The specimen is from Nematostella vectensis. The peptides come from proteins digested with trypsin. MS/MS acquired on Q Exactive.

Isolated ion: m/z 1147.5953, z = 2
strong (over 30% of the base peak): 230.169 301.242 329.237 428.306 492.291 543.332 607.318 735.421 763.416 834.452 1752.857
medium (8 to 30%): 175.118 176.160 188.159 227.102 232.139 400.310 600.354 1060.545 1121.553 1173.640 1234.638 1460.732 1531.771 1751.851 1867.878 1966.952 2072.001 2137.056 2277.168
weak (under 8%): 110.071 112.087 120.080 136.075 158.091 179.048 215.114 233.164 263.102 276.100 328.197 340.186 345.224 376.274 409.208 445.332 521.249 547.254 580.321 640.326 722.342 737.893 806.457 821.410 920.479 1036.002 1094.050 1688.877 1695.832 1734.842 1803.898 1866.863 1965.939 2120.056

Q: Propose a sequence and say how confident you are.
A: (+229.16)-VVDGYAPELSNVVDDFIGR [99%]

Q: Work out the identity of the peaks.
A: R-NH3 immonium at 112.087 | F immonium at 120.080 | Y immonium at 136.075 | y1-NH3 at 158.091 | y1 at 175.118 | y2-NH3 at 215.114 | internal-PE at 227.102 | tag ion at 230.169 | y2 at 232.139 | internal-DF at 263.102 | a1 at 301.242 | y3-NH3 at 328.197 | b1 at 329.237 | internal-PEL at 340.186 | y3 at 345.224 | a2 at 400.310 | b2 at 428.306 | y4 at 492.291 | b3 at 543.332 | b4 at 600.354 | y5 at 607.318 | internal-PELSNV at 640.326 | y6 at 722.342 | a5 at 735.421 | b5 at 763.416 | a6 at 806.457 | y7 at 821.410 | b6 at 834.452 | y8 at 920.479 | b8 at 1060.545 | y10 at 1121.553 | b9 at 1173.640 | y11 at 1234.638 | y13 at 1460.732 | y14 at 1531.771 | y16-NH3 at 1734.842 | y16 at 1751.851 | y17 at 1866.863 | y18 at 1965.939 | b18 at 2120.056

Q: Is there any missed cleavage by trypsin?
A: No missed sites.

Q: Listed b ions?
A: b1, b2, b3, b4, b5, b6, b8, b9 and b18.